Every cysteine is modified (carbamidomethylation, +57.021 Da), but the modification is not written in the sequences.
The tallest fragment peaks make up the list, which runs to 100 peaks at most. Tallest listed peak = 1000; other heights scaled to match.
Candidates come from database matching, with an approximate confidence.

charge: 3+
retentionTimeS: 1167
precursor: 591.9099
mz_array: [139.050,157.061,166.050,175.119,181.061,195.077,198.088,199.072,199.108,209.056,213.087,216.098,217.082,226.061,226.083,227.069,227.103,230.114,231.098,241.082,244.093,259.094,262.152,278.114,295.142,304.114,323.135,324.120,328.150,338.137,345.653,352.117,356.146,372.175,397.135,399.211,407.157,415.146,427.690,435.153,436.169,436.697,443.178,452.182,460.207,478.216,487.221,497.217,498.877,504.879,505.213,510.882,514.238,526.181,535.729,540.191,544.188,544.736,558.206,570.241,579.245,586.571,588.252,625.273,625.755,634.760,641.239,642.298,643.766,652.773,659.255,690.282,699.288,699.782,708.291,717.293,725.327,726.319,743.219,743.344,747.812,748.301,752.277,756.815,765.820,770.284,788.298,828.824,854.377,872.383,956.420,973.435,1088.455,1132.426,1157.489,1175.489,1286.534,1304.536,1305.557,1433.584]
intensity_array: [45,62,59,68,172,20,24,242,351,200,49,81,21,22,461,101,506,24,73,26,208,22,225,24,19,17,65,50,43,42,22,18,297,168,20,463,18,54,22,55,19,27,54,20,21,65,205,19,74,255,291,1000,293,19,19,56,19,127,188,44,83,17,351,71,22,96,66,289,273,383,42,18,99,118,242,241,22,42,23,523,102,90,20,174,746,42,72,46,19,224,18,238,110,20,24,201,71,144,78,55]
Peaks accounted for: 175.119 [y1 +R], 262.152 [y2 +S], 399.211 [y3 +H], 514.238 [y4 +D], 642.298 [y5 +Q], 743.344 [y6 +T], 372.175 [y6²⁺], 872.383 [y7 +E], 436.697 [y7²⁺], 973.435 [y8 +T], 487.221 [y8²⁺], 1088.455 [y9 +D], 544.736 [y9²⁺], 1175.489 [y10 +S], 588.252 [y10²⁺], 1304.536 [y11 +E], 652.773 [y11²⁺], 1433.584 [y12 +E], 717.293 [y12²⁺], 765.820 [y13²⁺ +P], 510.882 [y13³⁺], 244.093 [b2 +EN], 1132.426 [b10], 625.273 [y5-NH3], 725.327 [y6-H2O], 726.319 [y6-NH3], 854.377 [y7-H2O], 427.690 [y7-H2O²⁺], 478.216 [y8-H2O²⁺], 535.729 [y9-H2O²⁺], 1157.489 [y10-H2O], 579.245 [y10-H2O²⁺], 1286.534 [y11-H2O], 643.766 [y11-H2O²⁺], 708.291 [y12-H2O²⁺], 756.815 [y13-H2O²⁺], 226.083 [b2-H2O], 227.069 [b2-NH3], 323.135 [b3-H2O], 324.120 [b3-NH3], 452.182 [b4-H2O], 216.098 [a2], 199.072 [internal ES-H2O], 199.108 [internal PE-CO], 213.087 [internal TE-H2O], 217.082 [internal ES], 227.103 [internal PE], 230.114 [internal TQ], 231.098 [internal TE], 241.082 [internal EE-H2O], 259.094 [internal EE], 304.114 [internal SDT], 338.137 [internal PEE-H2O], 356.146 [internal PEE], 443.178 [internal PEES], 460.207 [internal TETQ], 558.206 [internal PEESD], 659.255 [internal PEESDT]
Interpretation: ENPEESDTETQDHSR - 0.99
Modifications: none; Monoisotopic mass: 1772.7085 Da; Intensity explained: 80%; Bonds covered: 13 of 14; From protein: Oxysterol-binding protein-related protein 5 (OSBPL5, Q9H0X9); Residues: 307-321; Measured neutral mass: 1772.708 Da

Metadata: Sample origin: Homo sapiens. Enzymatic digestion was performed using trypsin. Fragment ions were generated by HCD.